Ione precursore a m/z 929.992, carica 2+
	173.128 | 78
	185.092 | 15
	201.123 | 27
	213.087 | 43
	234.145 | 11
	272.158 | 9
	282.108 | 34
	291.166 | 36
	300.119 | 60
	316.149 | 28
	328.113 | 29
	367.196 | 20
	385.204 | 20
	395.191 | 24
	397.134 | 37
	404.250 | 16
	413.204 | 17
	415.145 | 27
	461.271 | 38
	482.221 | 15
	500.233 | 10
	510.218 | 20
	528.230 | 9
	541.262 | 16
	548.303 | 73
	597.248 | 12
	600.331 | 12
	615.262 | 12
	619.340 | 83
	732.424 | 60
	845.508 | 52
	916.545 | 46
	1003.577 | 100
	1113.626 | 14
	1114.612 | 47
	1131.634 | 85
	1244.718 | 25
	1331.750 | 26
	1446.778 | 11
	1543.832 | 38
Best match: SIDPDSIQSALLASGLGSK [99%]
Formula: C79H135N21O30
Monoisotopic mass: 1857.9684 Da
Intensity explained: 92%
Backbone bonds with an ion: 16 of 18
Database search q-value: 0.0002
Stretches of unproven order: S1-I2, S18-K19
Peak labels: 234.15 is y2+ +SK, 291.17 is y3+ +G, 404.25 is y4+ +L, 461.27 is y5+ +G, 548.30 is y6+ +S, 619.34 is y7+ +A, 732.42 is y8+ +L, 845.51 is y9+ +L, 916.55 is y10+ +A, 1003.58 is y11+ +S, 1131.63 is y12+ +Q, 1244.72 is y13+ +I, 1331.75 is y14+ +S, 1446.78 is y15+ +D, 1543.83 is y16+ +P, 201.12 is b2+ +SI, 316.15 is b3+ +D, 413.20 is b4+ +P, 528.23 is b5+ +D, 615.26 is b6+ +S, 1113.63 is y12-H2O+, 1114.61 is y12-NH3+, 395.19 is b4-H2O+, 510.22 is b5-H2O+, 597.25 is b6-H2O+, 173.13 is a2+, 500.23 is a5+, 185.09 is internal-DP-CO, 213.09 is internal-DP, 272.16 is internal-SAL, 282.11 is internal-PDS-H2O, 300.12 is internal-PDS, 328.11 is internal-DPD, 415.15 is internal-DPDS, 541.26 is internal-PDSIQ

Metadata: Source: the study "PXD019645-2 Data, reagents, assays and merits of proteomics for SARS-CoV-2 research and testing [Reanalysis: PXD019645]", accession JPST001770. The enzyme used for digestion was trypsin. Mass spectrometer used: Orbitrap Fusion Lumos.